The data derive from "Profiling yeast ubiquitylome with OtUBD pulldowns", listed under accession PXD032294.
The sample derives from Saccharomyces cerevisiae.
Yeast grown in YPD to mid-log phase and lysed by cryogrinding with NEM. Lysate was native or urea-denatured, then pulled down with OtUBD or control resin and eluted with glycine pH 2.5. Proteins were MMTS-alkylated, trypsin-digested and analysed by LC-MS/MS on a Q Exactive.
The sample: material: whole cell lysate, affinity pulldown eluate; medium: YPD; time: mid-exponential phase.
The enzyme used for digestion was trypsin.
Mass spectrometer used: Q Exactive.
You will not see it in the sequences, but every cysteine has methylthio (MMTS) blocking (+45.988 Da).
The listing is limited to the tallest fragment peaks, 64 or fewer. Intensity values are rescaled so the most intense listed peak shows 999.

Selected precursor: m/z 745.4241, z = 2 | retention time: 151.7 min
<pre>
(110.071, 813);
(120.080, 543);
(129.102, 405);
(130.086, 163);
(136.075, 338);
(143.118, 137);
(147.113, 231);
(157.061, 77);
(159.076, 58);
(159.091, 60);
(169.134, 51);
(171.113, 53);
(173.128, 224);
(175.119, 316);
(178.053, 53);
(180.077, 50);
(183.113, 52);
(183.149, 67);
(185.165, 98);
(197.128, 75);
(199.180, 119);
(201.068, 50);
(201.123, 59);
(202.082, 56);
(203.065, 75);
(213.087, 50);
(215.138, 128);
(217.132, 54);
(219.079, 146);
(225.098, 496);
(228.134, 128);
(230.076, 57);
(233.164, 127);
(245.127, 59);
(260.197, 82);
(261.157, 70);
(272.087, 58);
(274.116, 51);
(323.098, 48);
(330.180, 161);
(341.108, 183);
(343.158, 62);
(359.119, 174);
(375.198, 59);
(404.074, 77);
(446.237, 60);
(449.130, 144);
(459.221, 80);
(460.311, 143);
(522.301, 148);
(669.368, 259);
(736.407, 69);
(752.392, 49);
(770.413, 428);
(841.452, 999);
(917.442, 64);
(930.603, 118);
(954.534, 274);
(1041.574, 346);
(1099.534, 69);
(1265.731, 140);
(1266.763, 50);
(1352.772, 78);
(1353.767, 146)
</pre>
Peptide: HSFTSPIFISLLK, 99%
Mods: none | Monoisotopic mass: 1488.8341 Da | Mass error: -0.3 ppm | Intensity explained: 34% | Bonds covered: 7 of 12 | Protein match: Inositol hexakisphosphate and diphosphoinositol-pentakisphosphate kinase (VIP1, Q06685) | Position in protein: 559-571 | Organism: Saccharomyces cerevisiae | Neutral mass: 1488.834 Da
Annotation:
- 147.11: y_1
- 260.20: y_2
- 460.31: y_4
- 930.60: y_8
- 1265.73: y_11
- 1352.77: y_12
- 225.10: b_2
- 917.44: b_8
- 459.22: b_8^2
- 129.10: y_1-H2O
- 130.09: y_1-NH3
- 736.41: precursor-H2O^2
- 110.07: Imm-H
- 120.08: Imm-F